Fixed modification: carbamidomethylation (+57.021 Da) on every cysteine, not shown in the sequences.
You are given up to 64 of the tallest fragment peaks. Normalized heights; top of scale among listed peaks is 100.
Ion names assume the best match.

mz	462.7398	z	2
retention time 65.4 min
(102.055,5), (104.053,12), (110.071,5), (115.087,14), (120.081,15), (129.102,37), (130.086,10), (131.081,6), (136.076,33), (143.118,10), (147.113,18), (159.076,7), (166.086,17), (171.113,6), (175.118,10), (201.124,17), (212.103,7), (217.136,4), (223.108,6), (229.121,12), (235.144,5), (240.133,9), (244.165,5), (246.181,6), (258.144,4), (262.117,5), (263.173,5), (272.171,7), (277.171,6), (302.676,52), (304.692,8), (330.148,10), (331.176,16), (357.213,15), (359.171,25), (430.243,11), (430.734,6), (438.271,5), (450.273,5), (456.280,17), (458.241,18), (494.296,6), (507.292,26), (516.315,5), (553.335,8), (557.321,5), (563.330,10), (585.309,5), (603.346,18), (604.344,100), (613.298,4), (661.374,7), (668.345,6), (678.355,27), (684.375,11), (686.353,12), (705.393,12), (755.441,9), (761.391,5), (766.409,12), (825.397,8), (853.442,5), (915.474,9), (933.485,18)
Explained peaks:
175.12,y1
516.32,y4
603.35,y5
766.41,y6
853.44,y7
159.08,b2
131.08,a2
136.08,immonium Y
Sequences that fit: {"ASYSDLIR": "90%"}
Elemental formula: C40H65N11O14
Error: -6.7 ppm
Cleavages seen: 5 of 7
Probable second peptide in the scan: VEKVPMTPGGFVK/3 at m/z 463.59, with y1 147.11, y2 246.18, b3 357.21, y4 450.27, b4 456.28, y5 507.29, b5 553.34, y6 604.34, b6 684.38, y7 705.39, y9 933.49

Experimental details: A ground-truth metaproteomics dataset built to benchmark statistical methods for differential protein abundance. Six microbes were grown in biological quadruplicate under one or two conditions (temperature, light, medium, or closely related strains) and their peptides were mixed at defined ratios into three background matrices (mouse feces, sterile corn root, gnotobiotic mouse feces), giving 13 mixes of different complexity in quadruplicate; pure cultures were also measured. Protease for the digest: trypsin. Measured on Orbitrap Exploris 480 (HCD).